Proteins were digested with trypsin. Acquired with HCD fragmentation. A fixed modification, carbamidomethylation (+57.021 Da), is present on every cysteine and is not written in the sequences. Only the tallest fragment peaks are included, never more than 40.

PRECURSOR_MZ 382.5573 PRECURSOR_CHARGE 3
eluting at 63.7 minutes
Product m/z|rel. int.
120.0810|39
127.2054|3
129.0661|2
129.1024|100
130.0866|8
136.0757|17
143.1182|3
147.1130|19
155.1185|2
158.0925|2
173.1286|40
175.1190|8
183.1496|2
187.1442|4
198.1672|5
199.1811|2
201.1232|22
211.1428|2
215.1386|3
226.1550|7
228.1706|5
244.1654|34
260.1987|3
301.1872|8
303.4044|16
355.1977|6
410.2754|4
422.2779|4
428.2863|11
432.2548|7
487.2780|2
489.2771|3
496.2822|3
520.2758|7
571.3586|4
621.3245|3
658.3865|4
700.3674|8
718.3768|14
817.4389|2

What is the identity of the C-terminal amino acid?
Lysine, i.e. K.

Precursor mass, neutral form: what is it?
1144.650 Da, found by subtracting 1.00728 from the m/z and multiplying the difference by 3.

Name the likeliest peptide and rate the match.
* TVKVPTFEPK (almost certain)

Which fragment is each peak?
129.1024: y1-H2O
173.1286: a2
120.0810: imm(F)
244.1654: y2
201.1232: b2
147.1130: y1
718.3768: y6
428.2863: b4
130.0866: y1-NH3
700.3674: y6-H2O
226.1550: y2-H2O
520.2758: y4
355.1977: y3-H2O
228.1706: int VK
410.2754: b4-H2O
621.3245: y5
817.4389: y7

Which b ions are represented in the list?
b2 and b4.